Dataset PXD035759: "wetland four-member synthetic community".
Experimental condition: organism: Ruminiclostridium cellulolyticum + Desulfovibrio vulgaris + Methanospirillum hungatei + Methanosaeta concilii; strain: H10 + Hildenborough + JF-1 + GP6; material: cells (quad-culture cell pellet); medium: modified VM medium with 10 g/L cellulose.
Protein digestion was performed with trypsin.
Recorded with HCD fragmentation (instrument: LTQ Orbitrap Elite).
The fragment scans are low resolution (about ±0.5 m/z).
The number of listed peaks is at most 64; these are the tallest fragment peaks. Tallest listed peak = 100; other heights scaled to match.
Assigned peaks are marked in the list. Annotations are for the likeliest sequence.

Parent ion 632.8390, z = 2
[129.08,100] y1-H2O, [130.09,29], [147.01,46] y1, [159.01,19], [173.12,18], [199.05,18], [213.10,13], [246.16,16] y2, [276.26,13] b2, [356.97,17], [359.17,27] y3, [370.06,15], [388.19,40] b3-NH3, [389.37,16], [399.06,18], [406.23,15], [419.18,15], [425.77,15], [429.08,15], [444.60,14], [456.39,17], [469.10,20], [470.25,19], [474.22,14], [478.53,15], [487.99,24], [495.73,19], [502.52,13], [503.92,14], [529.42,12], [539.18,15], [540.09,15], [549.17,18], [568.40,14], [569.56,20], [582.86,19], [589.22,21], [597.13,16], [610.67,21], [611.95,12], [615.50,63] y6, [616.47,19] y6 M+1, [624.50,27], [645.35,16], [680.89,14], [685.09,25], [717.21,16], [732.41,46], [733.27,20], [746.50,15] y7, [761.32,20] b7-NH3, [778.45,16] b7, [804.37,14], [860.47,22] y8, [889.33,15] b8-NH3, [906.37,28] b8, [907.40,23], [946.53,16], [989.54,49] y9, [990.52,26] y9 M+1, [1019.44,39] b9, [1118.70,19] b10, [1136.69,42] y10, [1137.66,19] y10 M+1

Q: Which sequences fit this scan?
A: KFENMGAQLVK (prob. 0.99)

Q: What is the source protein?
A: Chaperonin GroEL (groEL, B8I5W0, Ruminiclostridium cellulolyticum), residues 64 to 74.

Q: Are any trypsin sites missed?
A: After K1; 1 in total.